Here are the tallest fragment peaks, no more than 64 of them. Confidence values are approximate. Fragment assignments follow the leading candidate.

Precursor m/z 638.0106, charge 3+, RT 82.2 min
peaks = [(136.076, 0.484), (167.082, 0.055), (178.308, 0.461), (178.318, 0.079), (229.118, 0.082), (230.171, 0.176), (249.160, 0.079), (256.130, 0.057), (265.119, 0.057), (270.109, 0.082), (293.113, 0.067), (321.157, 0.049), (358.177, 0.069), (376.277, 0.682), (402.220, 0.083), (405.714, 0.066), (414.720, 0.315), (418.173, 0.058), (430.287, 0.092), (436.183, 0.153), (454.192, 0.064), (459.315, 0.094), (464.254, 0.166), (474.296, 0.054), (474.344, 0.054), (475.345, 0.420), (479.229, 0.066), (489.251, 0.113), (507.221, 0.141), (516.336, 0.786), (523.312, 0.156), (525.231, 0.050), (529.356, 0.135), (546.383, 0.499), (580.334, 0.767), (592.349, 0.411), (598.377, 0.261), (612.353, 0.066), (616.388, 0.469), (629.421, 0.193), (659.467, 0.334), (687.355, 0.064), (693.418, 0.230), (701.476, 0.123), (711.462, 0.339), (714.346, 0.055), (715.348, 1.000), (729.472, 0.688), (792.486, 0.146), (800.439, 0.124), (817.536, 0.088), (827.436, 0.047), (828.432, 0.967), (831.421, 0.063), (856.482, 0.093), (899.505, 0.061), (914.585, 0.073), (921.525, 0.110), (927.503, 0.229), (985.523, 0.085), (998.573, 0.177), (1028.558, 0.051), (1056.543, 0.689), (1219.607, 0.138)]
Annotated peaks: imm. Y at 136.076, int. VE at 229.118, tag ion at 230.171, int. EY-CO at 265.119, int. EY at 293.113, y1 at 376.277, b2 at 402.220, y2-CH4SO at 459.315, b3 at 489.251, y3-CH4SO at 516.336, y2 at 523.312, y3 at 580.334, y4-CH4SO at 629.421, a5 at 687.355, y4 at 693.418, b5 at 715.348, y5-CH4SO at 792.486, a6 at 800.439, b6 at 828.432, y5 at 856.482, a7 at 899.505, y6-CH4SO at 921.525, b7 at 927.503, y6 at 985.523, b8 at 1056.543, b9 at 1219.607
First choice: [+229.1629]-GDSPELVEYIGM[+15.9949]K[+229.1629]
Confidence in the match: very strong
Modifications: a TMT 6/10/11-plex tag on the N-terminus, oxidation on M12 and a TMT 6/10/11-plex tag on K13; Elemental formula: C79[13C]8H140N16[15N]2O27S; Calculated mass: 1911.0065 Da; Intensity explained: 54%; Bond coverage: 10 of 12; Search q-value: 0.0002; Neutral mass: 1911.010 Da; Stretches of unproven order: G1-D2, P4-E5

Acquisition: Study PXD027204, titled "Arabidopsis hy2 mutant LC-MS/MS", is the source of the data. In terms of species, the sample is from Arabidopsis thaliana. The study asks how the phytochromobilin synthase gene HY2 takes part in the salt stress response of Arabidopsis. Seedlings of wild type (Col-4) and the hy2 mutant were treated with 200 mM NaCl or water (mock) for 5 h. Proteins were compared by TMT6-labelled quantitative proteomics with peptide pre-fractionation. Sample details: strain: Col-4; material: seedlings; genotype: wild type; medium: half-strength Murashige and Skoog, 1% sucrose, agar; fraction: 5. Digest: trypsin. Which instrument and fragmentation? Orbitrap Fusion Lumos and HCD.